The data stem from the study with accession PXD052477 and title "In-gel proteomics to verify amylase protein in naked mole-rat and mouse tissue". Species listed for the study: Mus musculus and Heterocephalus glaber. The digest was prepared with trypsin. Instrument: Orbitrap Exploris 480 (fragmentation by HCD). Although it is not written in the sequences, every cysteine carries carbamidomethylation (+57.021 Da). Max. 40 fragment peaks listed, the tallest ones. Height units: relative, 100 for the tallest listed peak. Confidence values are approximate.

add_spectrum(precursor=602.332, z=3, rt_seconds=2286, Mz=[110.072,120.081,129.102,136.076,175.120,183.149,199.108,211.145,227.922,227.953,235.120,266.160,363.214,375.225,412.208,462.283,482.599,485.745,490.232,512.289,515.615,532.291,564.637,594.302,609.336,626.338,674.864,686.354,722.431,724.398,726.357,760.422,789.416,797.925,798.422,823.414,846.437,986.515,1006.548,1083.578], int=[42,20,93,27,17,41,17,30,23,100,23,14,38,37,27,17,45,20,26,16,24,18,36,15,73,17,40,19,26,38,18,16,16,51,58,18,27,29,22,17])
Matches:
  IPPTYQVHFLPHKVE (0.99)
Modified residues: none
Share of listed intensity explained: 53%
Cleavages seen: 7 of 14
Protein match: Cytochrome P450 2B6 (GW7_13331, G5B6A4)
Protein's organism: Heterocephalus glaber
Identified fragments: [(609.336, "y5+"), (798.422, "y13++ M+1"), (797.925, "y13++"), (110.072, "Imm-H"), (183.149, "a2+"), (363.214, "internal PHK"), (375.225, "y3+"), (564.637, "y14+++"), (211.145, "b2+"), (136.076, "Imm-Y"), (846.437, "y14++"), (490.232, "internal PTYQ"), (722.431, "y6+"), (1006.548, "y8+"), (120.081, "Imm-F"), (686.354, "internal PPTYQV"), (726.357, "internal PTYQVH"), (462.283, "internal PHKV"), (1083.578, "b9+"), (512.289, "y4+"), (789.416, "y13-NH3++")]